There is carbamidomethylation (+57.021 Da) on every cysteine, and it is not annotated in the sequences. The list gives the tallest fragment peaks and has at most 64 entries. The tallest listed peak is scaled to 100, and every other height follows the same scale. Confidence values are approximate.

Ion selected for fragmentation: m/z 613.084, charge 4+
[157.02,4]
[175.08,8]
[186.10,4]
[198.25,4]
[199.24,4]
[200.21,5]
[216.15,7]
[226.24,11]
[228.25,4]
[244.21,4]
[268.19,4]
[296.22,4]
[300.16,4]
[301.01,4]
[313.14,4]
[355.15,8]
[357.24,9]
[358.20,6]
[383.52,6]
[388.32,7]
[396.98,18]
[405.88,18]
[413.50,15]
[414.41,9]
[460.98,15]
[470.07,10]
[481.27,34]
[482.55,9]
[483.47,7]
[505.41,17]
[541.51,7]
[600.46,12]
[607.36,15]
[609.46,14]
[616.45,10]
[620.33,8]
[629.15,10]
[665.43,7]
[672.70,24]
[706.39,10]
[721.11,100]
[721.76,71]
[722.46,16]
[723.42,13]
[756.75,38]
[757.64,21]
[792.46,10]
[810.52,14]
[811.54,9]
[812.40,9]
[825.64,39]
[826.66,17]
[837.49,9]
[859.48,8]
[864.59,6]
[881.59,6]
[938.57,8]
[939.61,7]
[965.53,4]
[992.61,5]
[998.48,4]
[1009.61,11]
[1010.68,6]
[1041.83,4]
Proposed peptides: unknown
Neutral mass: 2448.307 Da

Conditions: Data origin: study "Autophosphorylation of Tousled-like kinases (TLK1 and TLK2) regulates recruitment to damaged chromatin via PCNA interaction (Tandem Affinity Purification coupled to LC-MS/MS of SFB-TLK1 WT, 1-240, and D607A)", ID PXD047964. Source organism: Homo sapiens. Conditions of this sample: strain: HEK293T; material: cells; treatment: tandem affinity purification with SFB-TLK1 bait; extract: streptavidin and S-protein affinity purified complexes. Enzyme: trypsin. Acquisition was done on Orbitrap Fusion Lumos. Fragment tolerance: 0.5 m/z.